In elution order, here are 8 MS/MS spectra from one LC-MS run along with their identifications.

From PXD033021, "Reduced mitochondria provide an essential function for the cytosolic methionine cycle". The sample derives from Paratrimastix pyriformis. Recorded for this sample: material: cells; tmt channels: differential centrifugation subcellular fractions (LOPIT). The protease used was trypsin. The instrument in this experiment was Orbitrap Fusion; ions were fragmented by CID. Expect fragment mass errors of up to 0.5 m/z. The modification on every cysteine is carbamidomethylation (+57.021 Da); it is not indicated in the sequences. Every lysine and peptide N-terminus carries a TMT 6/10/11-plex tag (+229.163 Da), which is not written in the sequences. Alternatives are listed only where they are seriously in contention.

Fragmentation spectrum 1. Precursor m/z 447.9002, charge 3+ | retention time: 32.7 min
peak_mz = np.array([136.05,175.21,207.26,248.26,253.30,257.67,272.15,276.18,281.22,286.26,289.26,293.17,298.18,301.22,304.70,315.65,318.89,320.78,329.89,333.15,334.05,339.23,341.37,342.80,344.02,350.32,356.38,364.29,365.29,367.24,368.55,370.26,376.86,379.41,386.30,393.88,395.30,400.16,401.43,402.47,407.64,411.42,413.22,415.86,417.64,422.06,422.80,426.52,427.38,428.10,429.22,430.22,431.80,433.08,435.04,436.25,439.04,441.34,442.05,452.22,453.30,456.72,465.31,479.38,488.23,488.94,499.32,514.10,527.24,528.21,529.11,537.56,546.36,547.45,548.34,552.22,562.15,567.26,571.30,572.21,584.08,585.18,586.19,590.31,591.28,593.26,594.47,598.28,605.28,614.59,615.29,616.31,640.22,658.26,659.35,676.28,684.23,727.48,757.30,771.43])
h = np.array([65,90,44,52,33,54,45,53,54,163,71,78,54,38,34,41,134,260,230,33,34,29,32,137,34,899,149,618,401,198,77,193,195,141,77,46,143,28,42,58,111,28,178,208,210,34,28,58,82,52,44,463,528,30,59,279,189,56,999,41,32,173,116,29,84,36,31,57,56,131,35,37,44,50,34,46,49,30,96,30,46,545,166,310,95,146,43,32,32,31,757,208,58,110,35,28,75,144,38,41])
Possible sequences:
#1 HFGSVGDHTR 99%
Share of listed intensity explained: 32%
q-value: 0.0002
Taxon: Paratrimastix pyriformis
Peak identities:
precursor-H2O^3	442.05
y(5)	585.18
b(4)^2	329.89
b(1)	367.24
b(5)-H2O^2	370.26
y(3)	413.22
y(5) iso1	586.19
b(3)^2	286.26
b(8)^3	356.38
y(3)-H2O	395.30
b(5)^2	379.41
y(6)^2	342.80
y(4)	528.21
b(7)^2	465.31
b(6)^2	407.64
b(4)	658.26
b(3)	571.30
y(1)	175.21
y(9)^2	488.23
y(2)	276.18
y(7)	771.43
b(4) iso1	659.35
y(4) iso1	529.11
b(3) iso1	572.21

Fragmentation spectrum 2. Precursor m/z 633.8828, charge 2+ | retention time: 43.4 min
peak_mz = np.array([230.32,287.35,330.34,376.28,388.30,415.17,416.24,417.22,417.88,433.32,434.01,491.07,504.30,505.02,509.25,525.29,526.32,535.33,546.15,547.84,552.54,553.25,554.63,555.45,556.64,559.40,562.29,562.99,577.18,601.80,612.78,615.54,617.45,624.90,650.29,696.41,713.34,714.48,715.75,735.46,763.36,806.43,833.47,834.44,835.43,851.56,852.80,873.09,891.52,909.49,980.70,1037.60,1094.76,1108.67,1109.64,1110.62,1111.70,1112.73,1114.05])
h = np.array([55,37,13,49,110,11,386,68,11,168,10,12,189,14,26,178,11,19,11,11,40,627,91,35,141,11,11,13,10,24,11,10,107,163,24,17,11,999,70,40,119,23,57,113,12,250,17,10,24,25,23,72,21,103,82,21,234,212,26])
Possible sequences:
#1 GEHPLAGK 99%
Share of listed intensity explained: 71%
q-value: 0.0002
Taxon: Paratrimastix pyriformis
Peak identities:
y(5)	714.48
b(3)	553.25
b(2)	416.24
y(6)	851.56
y(3)	504.30
a(3)	525.29
y(2)	433.32
precursor-H2O^2	624.90
b(5)	763.36
b(6)	834.44
a(2)	388.30
y(4)	617.45
b(2) iso1	417.22
y(6)-H2O	833.47
y(1)	376.28
a(5)	735.46
b(1)	287.35
b(7)	891.52
b(4)	650.29
a(6)	806.43
y(7)	980.70
b(6) iso1	835.43

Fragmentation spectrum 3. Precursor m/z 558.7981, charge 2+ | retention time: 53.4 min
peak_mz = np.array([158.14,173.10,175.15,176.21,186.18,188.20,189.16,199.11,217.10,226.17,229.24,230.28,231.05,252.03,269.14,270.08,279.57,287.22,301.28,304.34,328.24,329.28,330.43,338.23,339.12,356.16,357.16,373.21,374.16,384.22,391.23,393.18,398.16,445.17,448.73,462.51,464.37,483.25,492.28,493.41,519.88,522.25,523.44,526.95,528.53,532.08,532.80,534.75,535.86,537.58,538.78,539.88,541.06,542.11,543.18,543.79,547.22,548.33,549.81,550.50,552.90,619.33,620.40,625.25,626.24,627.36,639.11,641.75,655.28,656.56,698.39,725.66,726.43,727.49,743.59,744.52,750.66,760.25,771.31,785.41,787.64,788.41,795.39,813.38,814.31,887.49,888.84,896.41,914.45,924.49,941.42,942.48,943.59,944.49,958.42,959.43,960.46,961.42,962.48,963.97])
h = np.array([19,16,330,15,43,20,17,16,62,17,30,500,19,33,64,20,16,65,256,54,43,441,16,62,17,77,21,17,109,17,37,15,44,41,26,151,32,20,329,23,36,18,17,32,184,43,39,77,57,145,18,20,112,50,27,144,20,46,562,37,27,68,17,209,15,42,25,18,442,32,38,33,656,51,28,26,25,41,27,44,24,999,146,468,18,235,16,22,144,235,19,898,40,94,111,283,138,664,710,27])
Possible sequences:
#1 VYYASER 99%
Share of listed intensity explained: 54%
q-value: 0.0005
Taxon: Paratrimastix pyriformis
Peak identities:
y(6)	788.41
b(6)	942.48
b(4)	726.43
precursor-H2O^2	549.81
b(5)	813.38
b(3)	655.28
b(1)	329.28
y(1)	175.15
b(2)	492.28
a(1)	301.28
b(6)-H2O	924.49
y(5)	625.25
b(5)-H2O	795.39
y(3)-NH3	374.16
y(2)-NH3	287.22
b(4) iso1	727.49
a(5)	785.41
a(3)	627.36
b(6) iso1	943.59
a(4)	698.39
y(3)	391.23
a(2)	464.37
y(6)-NH3	771.31
b(2) iso1	493.41
b(5) iso1	814.31
y(5) iso1	626.24

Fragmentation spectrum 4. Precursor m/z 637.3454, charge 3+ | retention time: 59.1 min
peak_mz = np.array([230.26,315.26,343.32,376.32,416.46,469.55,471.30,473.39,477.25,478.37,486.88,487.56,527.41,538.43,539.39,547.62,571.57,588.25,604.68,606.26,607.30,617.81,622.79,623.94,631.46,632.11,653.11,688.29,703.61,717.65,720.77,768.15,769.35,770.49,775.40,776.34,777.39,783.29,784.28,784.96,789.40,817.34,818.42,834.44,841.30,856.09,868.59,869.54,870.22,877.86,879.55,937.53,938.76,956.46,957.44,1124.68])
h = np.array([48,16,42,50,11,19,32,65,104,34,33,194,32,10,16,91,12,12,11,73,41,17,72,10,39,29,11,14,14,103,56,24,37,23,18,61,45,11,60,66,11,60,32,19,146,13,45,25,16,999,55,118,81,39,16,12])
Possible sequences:
#1 LQCGERPAYETK 99%
Share of listed intensity explained: 34%
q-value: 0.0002
Taxon: Paratrimastix pyriformis
Peak identities:
b(6)^2	487.56
y(6)	937.53
y(2)	477.25
b(10)^2	717.65
y(7)^2	547.62
y(3)	606.26
y(11)^2	784.28
b(5)	817.34
y(1)	376.32
b(1)	343.32
b(6)-NH3	956.46
y(4)	769.35
y(2) iso1	478.37
b(2)	471.30
b(5) iso1	818.42
b(11)^2	768.15
y(4) iso1	770.49
b(6)-NH3 iso1	957.44

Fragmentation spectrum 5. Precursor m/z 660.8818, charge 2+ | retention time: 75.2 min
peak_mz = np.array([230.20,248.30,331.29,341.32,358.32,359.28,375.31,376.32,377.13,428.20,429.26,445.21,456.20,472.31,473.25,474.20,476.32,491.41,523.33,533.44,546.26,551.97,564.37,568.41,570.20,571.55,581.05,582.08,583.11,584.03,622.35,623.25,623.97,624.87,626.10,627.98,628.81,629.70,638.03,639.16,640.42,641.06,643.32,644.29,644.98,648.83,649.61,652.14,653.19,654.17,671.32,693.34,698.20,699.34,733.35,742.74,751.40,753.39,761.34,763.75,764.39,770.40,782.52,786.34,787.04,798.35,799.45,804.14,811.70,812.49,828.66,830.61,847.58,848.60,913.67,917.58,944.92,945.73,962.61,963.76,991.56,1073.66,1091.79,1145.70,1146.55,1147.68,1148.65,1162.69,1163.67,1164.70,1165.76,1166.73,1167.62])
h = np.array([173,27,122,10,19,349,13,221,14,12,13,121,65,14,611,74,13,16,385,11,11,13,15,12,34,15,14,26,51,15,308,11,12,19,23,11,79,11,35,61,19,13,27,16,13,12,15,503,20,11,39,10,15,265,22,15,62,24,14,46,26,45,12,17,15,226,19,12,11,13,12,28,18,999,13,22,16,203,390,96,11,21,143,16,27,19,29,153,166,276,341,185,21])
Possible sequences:
#1 ENPEVFK 99%
Share of listed intensity explained: 67%
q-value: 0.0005
Taxon: Paratrimastix pyriformis
Peak identities:
y(5)	848.60
b(2)	473.25
precursor-H2O^2	652.14
y(6)	962.61
y(2)	523.33
b(1)	359.28
y(3)	622.35
b(4)	699.34
b(5)	798.35
y(1)	376.32
b(6) or y(6)-NH3	945.73
a(1)	331.29
a(2)	445.21
y(6) iso1	963.76
b(2) iso1	474.20
b(2)-NH3	456.20
y(4)	751.40
a(5)	770.40
a(4)	671.32
b(3)	570.20
y(5)-H2O	830.61
a(6)	917.58
y(4)-H2O	733.35
b(5) iso1	799.45
y(1) iso1	377.13
y(3) iso1	623.25

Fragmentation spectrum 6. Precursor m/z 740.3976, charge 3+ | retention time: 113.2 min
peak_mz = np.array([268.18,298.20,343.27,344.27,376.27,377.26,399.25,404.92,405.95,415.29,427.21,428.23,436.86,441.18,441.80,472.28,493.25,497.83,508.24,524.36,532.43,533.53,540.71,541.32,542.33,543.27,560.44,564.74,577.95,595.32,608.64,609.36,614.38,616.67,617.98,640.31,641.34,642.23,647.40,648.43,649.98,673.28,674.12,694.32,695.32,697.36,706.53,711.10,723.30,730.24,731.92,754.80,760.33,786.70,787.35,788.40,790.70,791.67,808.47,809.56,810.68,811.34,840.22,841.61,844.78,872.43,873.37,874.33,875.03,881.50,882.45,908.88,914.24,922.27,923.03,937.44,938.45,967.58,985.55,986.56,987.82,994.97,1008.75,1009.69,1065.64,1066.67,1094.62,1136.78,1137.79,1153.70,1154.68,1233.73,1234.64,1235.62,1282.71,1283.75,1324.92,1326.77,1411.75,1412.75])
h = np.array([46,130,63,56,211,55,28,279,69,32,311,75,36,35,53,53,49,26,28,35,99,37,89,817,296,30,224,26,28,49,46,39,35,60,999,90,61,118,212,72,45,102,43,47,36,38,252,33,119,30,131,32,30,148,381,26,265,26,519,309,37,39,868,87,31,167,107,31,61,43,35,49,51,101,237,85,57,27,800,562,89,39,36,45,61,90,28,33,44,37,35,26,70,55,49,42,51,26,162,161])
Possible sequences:
#1 VLGEDELPAEEPAVPTPAR 99%
Share of listed intensity explained: 68%
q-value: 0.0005
Taxon: Paratrimastix pyriformis
Peak identities:
y(12)^2	617.98
b(14)^2	840.22
y(5)	541.32
b(7)	985.55
b(7) iso1	986.56
y(8)	808.47
y(15)-H2O^2	787.35
y(4)-NH3	427.21
y(8) iso1	809.56
y(5) iso1	542.33
y(8)^2	404.92
b(13)^2	790.70
b(11)^2	706.53
y(11)-H2O^2	560.44
b(6)	872.43
b(11)	1411.75
b(11) iso1	1412.75
b(10)^2	642.23
b(6) iso1	873.37
y(10)	1066.67
y(6)	640.31
b(17)^2	987.82
y(9)	937.44
y(4)-NH3 iso1	428.23
y(12)	1234.64
y(3)	343.27
y(9) iso1	938.45
y(12) iso1	1235.62
b(10)	1282.71
b(10) iso1	1283.75
b(9)	1153.70
b(7)-H2O	967.58

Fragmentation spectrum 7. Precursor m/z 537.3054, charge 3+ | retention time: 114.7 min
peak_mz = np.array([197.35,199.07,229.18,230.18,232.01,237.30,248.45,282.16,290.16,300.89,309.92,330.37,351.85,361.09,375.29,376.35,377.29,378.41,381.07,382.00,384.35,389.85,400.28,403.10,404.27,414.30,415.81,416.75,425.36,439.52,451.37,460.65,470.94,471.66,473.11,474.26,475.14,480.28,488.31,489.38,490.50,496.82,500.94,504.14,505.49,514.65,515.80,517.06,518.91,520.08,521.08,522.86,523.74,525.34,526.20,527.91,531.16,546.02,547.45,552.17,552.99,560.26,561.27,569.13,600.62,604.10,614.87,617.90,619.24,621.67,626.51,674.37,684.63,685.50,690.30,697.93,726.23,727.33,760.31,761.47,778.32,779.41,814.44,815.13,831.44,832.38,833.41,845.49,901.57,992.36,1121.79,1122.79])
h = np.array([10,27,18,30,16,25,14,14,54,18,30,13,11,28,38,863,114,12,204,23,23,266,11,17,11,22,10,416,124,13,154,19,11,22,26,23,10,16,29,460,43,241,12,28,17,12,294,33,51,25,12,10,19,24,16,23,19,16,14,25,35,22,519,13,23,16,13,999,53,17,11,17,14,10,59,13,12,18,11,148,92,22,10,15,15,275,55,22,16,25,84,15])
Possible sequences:
#1 AIFEAACELK 99%
Share of listed intensity explained: 73%
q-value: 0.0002
Peak identities:
b(9)^2	617.90
y(1)	376.35
b(3) or b(8)^2	561.27
y(2)	489.38
b(6)^2	416.75
b(6)	832.38
y(4)^2	389.85
b(7)^2	496.82
b(5)^2	381.07
b(5)	761.47
y(5)^2	425.36
y(1) iso1	377.29
y(4)	778.32
b(4)	690.30
b(6) iso1	833.41
y(2) iso1	490.50
b(8)-H2O^2	552.17
b(7)	992.36
y(7)^2	525.34
y(4) iso1	779.41
b(2)	414.30

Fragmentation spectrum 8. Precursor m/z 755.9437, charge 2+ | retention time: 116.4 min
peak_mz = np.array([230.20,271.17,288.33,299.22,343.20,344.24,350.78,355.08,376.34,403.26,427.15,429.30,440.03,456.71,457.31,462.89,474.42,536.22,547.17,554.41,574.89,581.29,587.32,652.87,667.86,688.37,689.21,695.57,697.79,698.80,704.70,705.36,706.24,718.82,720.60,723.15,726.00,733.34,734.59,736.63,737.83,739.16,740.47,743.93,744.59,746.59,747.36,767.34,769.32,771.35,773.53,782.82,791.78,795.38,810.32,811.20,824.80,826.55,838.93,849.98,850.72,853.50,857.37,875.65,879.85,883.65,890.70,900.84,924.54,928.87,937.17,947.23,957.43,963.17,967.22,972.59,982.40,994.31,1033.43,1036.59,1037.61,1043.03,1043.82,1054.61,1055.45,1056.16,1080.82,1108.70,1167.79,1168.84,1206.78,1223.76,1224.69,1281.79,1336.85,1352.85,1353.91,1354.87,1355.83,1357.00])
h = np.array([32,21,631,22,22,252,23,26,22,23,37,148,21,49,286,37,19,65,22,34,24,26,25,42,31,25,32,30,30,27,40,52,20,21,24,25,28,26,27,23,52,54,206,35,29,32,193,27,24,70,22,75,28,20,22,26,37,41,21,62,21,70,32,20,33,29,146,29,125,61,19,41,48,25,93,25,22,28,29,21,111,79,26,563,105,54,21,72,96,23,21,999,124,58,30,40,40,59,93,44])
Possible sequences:
#1 NLPGEIAIADLR 99%
Share of listed intensity explained: 57%
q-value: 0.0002
Taxon: Paratrimastix pyriformis
Peak identities:
b(10)	1223.76
y(2)	288.33
y(10)	1054.61
b(2)	457.31
b(1)	344.24
b(5)	740.47
a(2)	429.30
b(7)	924.54
b(10) iso1	1224.69
b(8)	1037.61
y(10) iso1	1055.45
y(11)	1167.79
b(9)	1108.70
b(6)	853.50
b(3)	554.41
b(11)	1336.85
y(5)	587.32
y(11) iso1	1168.84
y(3)	403.26
y(10)-H2O	1036.59
y(2)-NH3	271.17
y(4)	474.42